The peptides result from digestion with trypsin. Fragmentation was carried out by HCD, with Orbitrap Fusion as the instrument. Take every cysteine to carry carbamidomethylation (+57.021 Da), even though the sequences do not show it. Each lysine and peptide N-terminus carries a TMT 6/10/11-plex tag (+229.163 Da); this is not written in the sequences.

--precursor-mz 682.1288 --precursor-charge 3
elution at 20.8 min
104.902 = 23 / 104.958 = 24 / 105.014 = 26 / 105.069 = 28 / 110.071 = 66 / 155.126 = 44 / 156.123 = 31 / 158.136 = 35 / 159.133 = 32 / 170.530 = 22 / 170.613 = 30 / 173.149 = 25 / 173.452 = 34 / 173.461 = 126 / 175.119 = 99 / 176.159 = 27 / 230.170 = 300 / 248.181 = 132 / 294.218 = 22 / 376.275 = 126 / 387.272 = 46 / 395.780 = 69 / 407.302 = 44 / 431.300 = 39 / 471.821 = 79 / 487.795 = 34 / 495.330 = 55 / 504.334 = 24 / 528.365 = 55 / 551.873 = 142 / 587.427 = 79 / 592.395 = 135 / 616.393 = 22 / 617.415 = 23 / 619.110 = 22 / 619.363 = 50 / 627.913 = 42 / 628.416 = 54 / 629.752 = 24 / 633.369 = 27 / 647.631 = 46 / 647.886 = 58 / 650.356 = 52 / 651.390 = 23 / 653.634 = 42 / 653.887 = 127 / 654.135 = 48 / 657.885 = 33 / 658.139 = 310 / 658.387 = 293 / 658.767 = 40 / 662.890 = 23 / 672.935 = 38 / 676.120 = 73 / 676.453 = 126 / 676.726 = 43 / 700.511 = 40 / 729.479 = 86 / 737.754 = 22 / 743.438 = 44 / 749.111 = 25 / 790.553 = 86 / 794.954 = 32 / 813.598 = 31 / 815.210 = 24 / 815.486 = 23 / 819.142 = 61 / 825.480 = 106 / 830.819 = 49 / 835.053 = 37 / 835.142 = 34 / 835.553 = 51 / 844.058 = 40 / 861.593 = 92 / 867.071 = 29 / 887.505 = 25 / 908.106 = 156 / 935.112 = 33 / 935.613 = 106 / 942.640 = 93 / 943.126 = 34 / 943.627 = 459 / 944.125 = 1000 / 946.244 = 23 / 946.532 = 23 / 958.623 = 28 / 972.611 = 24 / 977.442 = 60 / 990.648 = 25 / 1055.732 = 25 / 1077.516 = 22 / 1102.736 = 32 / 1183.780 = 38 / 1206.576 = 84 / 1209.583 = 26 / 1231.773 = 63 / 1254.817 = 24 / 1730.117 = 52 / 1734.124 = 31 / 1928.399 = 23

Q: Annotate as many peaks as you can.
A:
mz,ion
376.275,y1
790.553,y3
395.780,y3++
861.593,y4
431.300,y4++
495.330,y5++
1102.736,y6
551.873,y6++
1231.773,y7
616.393,y7++
672.935,y8++
729.479,y9++
587.427,b1
294.218,b1++
700.511,b2
813.598,b3
407.302,b3++
942.640,b4
471.821,b4++
1055.732,b5
528.365,b5++
1183.780,b6
592.395,b6++
1254.817,b7
627.913,b7++
835.053,b9++
387.272,y3-NH3++
676.120,prec-H2O+++
676.453,prec-NH3+++
230.170,intact tag
628.416,b7++ isotope
835.553,b9++ isotope

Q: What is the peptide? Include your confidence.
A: KLIELQAGKK [0.99]